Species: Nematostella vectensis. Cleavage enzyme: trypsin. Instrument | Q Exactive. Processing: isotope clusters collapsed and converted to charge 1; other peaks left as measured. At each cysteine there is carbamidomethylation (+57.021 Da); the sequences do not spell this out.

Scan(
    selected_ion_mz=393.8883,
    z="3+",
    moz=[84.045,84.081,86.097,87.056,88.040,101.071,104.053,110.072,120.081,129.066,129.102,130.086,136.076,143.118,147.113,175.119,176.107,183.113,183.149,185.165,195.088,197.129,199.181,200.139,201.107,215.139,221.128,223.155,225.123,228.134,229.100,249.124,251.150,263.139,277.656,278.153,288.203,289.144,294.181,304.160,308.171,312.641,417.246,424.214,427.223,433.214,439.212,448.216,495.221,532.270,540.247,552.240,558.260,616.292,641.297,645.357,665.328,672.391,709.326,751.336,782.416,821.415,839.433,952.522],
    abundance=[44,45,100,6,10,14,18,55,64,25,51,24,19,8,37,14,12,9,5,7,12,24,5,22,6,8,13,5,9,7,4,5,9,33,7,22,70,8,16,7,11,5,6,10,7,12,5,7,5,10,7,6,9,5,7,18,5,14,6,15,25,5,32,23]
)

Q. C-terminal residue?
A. Arginine, i.e. R.

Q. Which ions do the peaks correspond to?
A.
175.119: y1 +R
288.203: y2 +L
532.270: y4 +ED
645.357: y5 +L
782.416: y6 +H
839.433: y7 +G
952.522: y8 +L
129.066: b2 +AG
228.134: b3 +V
101.071: a2
200.139: a3
308.171: internal LGH
495.221: internal HLED
84.045: Imm-E-H2O
86.097: Imm-L/I
88.040: Imm-D
110.072: Imm-H

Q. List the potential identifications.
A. AGVLGHLEDLR
Reliability: 99%

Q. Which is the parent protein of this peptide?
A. Myosin motor domain-containing protein (NEMVEDRAFT_v1g60683, A7RUF8), residues 49 to 59.